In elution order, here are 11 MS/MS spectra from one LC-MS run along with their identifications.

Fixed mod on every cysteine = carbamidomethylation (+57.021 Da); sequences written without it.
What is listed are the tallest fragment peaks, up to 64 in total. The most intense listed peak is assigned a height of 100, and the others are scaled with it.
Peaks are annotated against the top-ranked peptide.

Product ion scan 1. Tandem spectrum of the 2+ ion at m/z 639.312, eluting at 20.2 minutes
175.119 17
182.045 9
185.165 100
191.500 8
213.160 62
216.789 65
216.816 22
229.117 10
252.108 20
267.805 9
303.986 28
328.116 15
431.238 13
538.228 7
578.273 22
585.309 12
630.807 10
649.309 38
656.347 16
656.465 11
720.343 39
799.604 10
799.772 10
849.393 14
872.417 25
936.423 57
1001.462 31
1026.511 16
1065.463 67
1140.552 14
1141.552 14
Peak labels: 175.119: y1, 431.238: y3, 578.273: y4, 649.309: y5, 720.343: y6, 849.393: y7, 936.423: y8, 1065.463: y9, 213.160: b2, 585.309: y5-CH4SO, 656.347: y6-CH4SO, 1001.462: y9-CH4SO, 185.165: a2, 630.807: p-NH3^2, 229.117: int(VE)
Top hit: LVESEAAM[Oxidation]QQR
Estimated confidence: firm, 99%
Alternatives: none close

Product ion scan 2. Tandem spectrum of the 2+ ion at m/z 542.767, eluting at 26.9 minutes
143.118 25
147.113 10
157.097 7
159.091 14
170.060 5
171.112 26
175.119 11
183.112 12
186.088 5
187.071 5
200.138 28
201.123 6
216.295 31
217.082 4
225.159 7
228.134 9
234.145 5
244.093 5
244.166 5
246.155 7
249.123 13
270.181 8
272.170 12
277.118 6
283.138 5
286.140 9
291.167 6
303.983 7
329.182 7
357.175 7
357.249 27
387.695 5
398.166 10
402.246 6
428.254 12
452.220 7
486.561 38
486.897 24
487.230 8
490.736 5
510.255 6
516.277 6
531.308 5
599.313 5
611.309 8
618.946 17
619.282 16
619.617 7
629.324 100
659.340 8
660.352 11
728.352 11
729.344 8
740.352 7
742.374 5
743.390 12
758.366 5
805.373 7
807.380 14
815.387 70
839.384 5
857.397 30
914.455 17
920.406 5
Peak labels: 147.113: y1, 599.313: y5, 728.352: y6, 857.397: y7, 228.134: b2, 357.175: b3, 839.384: y7-H2O, 920.406: b8-H2O, 200.138: a2, 329.182: a3
Top hit: NLEESLHDK
Estimated confidence: good, 90%
Alternatives: none close

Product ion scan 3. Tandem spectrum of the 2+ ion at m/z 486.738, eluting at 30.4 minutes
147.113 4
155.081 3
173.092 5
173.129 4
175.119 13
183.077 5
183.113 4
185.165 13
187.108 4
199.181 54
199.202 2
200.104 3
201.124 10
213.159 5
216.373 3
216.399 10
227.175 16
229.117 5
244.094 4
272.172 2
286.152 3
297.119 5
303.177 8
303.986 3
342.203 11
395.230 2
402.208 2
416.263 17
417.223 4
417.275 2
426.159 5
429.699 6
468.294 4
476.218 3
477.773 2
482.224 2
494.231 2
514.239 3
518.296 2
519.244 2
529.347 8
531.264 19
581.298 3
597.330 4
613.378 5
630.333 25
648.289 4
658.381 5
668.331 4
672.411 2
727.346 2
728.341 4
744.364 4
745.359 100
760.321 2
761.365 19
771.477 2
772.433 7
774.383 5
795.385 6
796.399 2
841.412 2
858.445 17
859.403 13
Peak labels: 147.113: y1, 395.230: y3, 597.330: y5, 744.364: y6, 859.403: y7, 229.117: b2, 727.346: y6-NH3, 201.124: a2
Top hit: IDM[Oxidation]TTFTK
Estimated confidence: good, 90%
Alternatives: none close

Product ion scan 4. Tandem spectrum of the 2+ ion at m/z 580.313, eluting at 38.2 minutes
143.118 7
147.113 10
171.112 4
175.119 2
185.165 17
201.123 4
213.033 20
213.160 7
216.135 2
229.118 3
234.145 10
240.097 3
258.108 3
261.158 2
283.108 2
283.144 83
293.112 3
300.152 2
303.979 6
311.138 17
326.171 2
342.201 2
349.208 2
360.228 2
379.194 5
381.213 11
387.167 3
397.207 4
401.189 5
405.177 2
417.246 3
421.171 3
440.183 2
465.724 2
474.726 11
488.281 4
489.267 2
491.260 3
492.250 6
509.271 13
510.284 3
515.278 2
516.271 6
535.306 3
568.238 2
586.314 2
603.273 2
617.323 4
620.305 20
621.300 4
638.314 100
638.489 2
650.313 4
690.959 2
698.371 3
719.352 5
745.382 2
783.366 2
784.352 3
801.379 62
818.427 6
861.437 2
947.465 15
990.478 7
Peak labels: 147.113: y1, 261.158: y2, 360.228: y3, 489.267: y4, 719.352: y6, 818.427: y7, 947.465: y8, 213.160: b2, 342.201: b3, 465.724: y8-NH3^2, 185.165: a2
Top hit: LVEVTEEVNK
Estimated confidence: good, 90%
Alternatives: none close
Likely interfering peptide: AVEYYSVTTK [z=2] - 171.112: b2, 349.208: y3, 535.306: y5, 698.371: y6, 861.437: y7, 990.478: y8

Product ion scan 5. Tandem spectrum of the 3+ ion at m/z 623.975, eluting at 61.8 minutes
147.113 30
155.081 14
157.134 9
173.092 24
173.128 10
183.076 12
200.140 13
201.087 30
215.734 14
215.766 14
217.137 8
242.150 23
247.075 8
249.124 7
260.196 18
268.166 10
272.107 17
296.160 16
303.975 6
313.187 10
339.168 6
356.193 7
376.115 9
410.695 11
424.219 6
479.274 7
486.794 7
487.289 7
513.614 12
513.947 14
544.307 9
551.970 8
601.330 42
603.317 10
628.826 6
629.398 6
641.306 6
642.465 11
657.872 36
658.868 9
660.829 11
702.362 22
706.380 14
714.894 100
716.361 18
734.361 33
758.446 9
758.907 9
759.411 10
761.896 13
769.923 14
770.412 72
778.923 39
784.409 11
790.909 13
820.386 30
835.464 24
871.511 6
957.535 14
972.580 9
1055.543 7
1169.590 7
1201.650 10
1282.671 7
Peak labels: 957.535: y8, 479.274: y8^2, 603.317: y10^2, 660.829: y11^2, 734.361: y12^2, 790.909: y13^2, 628.826: y11-CH4SO^2, 702.362: y12-CH4SO^2, 758.907: y13-CH4SO^2, 272.107: b3-H2O, 759.411: y13-CH4SO^2 iso1
Top hit: ASMLFDTM[Oxidation]PHHLALNR
Estimated confidence: good, 90%
Alternatives: none close

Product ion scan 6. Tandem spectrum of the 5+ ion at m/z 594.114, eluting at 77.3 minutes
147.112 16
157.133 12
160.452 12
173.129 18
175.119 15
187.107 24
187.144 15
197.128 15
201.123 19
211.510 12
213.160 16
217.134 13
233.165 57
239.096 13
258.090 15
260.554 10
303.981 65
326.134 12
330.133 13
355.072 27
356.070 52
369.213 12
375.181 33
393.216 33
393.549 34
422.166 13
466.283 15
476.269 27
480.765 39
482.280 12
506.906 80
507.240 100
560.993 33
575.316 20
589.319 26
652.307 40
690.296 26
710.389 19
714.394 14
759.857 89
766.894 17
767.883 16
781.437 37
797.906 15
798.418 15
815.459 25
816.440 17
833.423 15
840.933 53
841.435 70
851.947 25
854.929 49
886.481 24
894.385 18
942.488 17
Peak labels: 175.119: y1, 482.280: y4, 710.389: y6, 781.437: y7, 476.269: y9^2, 589.319: y11^2, 393.216: y11^3, 652.307: b7, 375.181: b8^2, 766.894: b15^2, 851.947: b17^2, 393.549: y11^3 iso1
Top hit: ASLHGGEPATIVRQDLGSPEGIALDHLGR
Estimated confidence: good, 90%
Alternatives: none close

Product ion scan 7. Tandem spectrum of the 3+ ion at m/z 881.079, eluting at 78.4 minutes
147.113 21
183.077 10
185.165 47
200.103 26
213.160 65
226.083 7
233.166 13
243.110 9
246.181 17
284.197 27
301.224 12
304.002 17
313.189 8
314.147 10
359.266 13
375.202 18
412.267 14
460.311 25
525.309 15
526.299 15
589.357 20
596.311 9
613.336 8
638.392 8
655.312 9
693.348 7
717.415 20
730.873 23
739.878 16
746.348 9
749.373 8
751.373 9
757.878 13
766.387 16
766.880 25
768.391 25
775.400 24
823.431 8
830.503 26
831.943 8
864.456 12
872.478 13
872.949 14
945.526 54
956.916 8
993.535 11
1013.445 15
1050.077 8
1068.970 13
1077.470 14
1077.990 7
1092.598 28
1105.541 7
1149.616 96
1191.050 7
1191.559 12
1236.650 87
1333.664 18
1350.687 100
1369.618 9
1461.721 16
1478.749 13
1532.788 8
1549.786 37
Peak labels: 147.113: y1, 1077.470: y9, 956.916: y16^2, 1013.445: y17^2, 1191.050: y20^2, 375.202: b3, 1068.970: y18-NH3^2, 233.166: a2, 1191.559: y20^2 iso1
Top hit: IFNIQLEDEGIYECEAENNRGK
Estimated confidence: good, 90%
Alternatives: none close

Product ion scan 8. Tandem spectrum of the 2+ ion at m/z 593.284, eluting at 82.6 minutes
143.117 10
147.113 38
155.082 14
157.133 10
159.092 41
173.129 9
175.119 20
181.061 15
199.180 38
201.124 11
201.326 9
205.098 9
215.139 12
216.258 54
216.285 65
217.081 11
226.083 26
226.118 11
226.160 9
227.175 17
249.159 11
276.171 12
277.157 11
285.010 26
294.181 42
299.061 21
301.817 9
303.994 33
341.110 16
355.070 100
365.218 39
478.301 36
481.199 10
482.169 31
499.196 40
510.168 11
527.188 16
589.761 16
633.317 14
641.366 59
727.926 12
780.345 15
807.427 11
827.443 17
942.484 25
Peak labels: 147.113: y1, 294.181: y2, 365.218: y3, 478.301: y4, 641.366: y5, 827.443: y6, 276.171: y2-H2O, 277.157: y2-NH3, 226.083: b2-H2O, 341.110: b3-H2O, 527.188: b4-H2O, 159.092: W immonium
Top hit: ENDWYLAFK
Estimated confidence: firm, 99%
Alternatives: none close

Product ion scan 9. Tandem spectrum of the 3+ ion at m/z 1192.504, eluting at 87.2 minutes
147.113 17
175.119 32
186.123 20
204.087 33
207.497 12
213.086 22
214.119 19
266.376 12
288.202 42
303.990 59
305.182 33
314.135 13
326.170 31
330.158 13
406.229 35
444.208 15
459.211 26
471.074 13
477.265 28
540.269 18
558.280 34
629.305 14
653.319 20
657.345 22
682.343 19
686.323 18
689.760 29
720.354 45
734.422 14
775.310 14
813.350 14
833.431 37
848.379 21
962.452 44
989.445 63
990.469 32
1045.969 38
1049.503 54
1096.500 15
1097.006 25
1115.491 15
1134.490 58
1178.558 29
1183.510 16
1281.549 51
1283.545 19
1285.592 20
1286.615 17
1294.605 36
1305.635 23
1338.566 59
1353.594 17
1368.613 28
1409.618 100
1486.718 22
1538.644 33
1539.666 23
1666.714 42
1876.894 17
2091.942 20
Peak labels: 175.119: y1, 288.202: y2, 848.379: y7, 962.452: y8, 1134.490: y10, 1281.549: y11, 1409.618: y13, 214.119: b2, 444.208: b4, 686.323: b6, 540.269: b5-NH3, 186.123: a2
Top hit: NVETLEGNQGQM[Oxidation]CINM[Oxidation]EWGAFGDNGCLDDIR
Estimated confidence: good, 90%
Alternatives: none close

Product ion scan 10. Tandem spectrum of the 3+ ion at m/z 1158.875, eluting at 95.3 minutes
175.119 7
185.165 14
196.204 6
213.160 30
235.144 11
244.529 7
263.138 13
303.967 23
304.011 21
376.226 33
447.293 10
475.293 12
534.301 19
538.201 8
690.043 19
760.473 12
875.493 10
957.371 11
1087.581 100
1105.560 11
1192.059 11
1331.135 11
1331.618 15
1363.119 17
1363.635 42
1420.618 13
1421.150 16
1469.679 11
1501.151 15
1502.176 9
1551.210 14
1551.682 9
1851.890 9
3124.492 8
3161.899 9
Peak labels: 175.119: y1, 534.301: y4, 760.473: y6, 875.493: y7, 1087.581: y9, 1363.119: y24^2, 213.160: b2, 376.226: b3, 475.293: b4, 1331.135: y24-CH4SO^2, 185.165: a2, 235.144: int(VY-CO), 263.138: int(VY)
Top hit: LVYVCDPVM[Oxidation]GDQRDGEGAM[Oxidation]YVPDDLLPVYR
Estimated confidence: good, 90%
Alternatives: none close

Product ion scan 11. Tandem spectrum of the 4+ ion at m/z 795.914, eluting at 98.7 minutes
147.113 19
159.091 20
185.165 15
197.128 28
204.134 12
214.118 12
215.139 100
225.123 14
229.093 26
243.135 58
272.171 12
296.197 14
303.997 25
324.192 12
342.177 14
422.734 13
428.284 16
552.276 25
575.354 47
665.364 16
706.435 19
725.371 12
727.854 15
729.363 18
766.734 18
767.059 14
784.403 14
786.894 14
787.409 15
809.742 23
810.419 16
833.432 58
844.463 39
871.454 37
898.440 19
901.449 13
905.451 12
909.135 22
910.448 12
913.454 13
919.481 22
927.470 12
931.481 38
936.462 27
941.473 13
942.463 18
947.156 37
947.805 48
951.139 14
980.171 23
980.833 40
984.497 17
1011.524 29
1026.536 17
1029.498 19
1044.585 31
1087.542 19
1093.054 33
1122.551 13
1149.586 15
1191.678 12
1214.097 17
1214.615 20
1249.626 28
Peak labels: 147.113: y1, 428.284: y4, 575.354: y5, 844.463: y8, 422.734: y8^2, 931.481: y9, 1044.585: y10, 1011.524: y18^2, 1093.054: y19^2, 1149.586: y20^2, 766.734: y20^3, 1214.097: y21^2, 809.742: y21^3, 1249.626: y22^2, 833.432: y22^3, 909.135: y24^3, 947.156: y25^3, 980.171: y26^3, 243.135: b2, 936.462: b16^2, 225.123: b2-H2O, 324.192: b3-H2O, 552.276: b5-H2O, 665.364: b6-H2O, 927.470: b16-H2O^2, 215.139: a2, 214.118: int(VN), 229.093: int(NN), 342.177: int(NNL)
Top hit: ELVNNLAEIYGQIEREHQISPGDFPALK
Estimated confidence: firm, 99%
Alternatives: none close

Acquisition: The sample was obtained from Bos taurus. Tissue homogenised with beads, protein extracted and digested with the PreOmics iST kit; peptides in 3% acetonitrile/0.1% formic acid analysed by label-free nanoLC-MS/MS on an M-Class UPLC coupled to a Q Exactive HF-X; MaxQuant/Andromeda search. Experimental condition: material: hypothalamic arcuate nucleus. Peptides were produced with trypsin as the protease. Acquired with HCD fragmentation.